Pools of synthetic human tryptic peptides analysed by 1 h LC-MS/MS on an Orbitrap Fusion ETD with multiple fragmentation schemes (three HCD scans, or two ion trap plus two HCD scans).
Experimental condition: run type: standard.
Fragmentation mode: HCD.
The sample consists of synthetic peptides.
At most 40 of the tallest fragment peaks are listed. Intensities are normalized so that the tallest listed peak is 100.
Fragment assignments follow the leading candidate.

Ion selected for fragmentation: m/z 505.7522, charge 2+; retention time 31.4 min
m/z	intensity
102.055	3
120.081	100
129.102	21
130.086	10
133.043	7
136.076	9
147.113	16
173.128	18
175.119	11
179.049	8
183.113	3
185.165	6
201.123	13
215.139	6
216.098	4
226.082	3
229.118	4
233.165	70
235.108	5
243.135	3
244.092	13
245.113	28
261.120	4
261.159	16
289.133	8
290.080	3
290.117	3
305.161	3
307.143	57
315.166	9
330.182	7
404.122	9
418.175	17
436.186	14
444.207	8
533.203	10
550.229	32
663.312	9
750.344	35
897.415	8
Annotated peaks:
mz,ion
102.06,imm. E
120.08,imm. F
129.10,y1-H2O
130.09,y1-NH3
133.04,imm. C(cam)
147.11,y1
173.13,internal SI-CO
183.11,internal SI-H2O
201.12,internal SI
216.10,internal NE-CO
226.08,internal NE-H2O
233.17,a2
235.11,internal FS
244.09,internal NE
261.16,b2
289.13,y2-H2O
290.08,internal EC[Carbamidomethyl]
290.12,y2-NH3
307.14,y2
315.17,internal SIN
330.18,b3-H2O
404.12,internal NEC[Carbamidomethyl]
418.18,y3-H2O
436.19,y3
444.21,internal SINE
533.20,y4-NH3
550.23,y4
663.31,y5
750.34,y6
897.42,y7
Proposed peptide: LFSINEC[Carbamidomethyl]K (near certain, 99%)
Mass error: -0.4 ppm; Backbone bonds with an ion: 7 of 7